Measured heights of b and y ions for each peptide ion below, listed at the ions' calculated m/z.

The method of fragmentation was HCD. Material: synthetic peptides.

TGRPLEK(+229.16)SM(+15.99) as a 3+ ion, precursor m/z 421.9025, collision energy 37
158.092	4	b3^2
159.076	12	b2
166.053	100	y1
253.085	43	y2
315.178	54	b3
506.311	80	b7^2
525.314	41	b5
549.827	61	b8^2
553.315	9	y7^2
581.826	6	y8^2
610.343	15	y3
654.357	49	b6

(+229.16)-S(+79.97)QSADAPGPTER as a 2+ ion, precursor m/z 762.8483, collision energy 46
175.119	100	y1
304.162	15	y2
397.169	9	b1
405.209	3	y3
502.262	16	y4
559.283	17	y5
656.336	35	y6
727.373	91	y7
798.323	8	b5
842.400	4	y8
869.360	2	b6
913.437	2	y9
1000.469	2	y10

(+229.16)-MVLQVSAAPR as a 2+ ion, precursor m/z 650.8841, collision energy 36
175.119	100	y1
272.172	20	y2
343.209	11	y3
361.211	54	b1
460.279	50	b2
501.278	14	y5
573.363	33	b3
701.422	55	b4
728.405	27	y7
800.490	35	b5
841.489	50	y8
887.522	27	b6
940.557	52	y9
958.559	19	b7
1029.596	25	b8
1126.649	29	b9

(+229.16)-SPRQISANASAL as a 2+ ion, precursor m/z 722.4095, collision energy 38
132.102	9	y1
203.139	13	y2
290.171	4	y3
317.202	19	b1
449.769	6	b6^2
485.288	9	b7^2
542.309	61	b8^2
570.356	5	b3
577.828	46	b9^2
621.344	100	b10^2
656.862	37	b11^2
698.415	5	b4
811.499	3	b5
898.531	3	b6
969.568	6	b7
1083.611	9	b8
1127.617	19	y11
1154.648	4	b9
1241.680	5	b10

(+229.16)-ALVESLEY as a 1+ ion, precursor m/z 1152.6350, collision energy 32
301.207	57	b1
414.291	100	b2
513.360	76	b3
642.402	91	b4
729.434	85	b5
842.518	39	b6
971.561	55	b7

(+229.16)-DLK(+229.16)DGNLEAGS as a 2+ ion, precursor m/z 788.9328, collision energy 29
163.071	3	y2
234.108	1	y3
345.197	19	b1
458.281	3	b2
494.297	3	b5^2
551.319	34	b6^2
607.861	32	b7^2
647.299	2	y7
672.382	100	b8^2
707.901	47	b9^2
736.411	26	b10^2
930.566	5	b4
1101.630	2	b6
1119.584	1	y9
1214.714	2	b7
1232.668	4	y10

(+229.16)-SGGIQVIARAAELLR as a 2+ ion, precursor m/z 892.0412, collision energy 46
175.119	100	y1
288.203	10	y2
317.202	23	b1
374.224	15	b2
401.287	23	y3
431.245	54	b3
530.330	4	y4
544.329	37	b4
556.351	4	y10^2
601.367	5	y5
627.380	4	b11^2
672.388	91	b5
691.901	11	b12^2
748.443	3	b13^2
771.456	53	b6
804.985	2	b14^2
884.540	19	b7
955.577	8	b8
1253.753	2	b11
1382.795	2	b12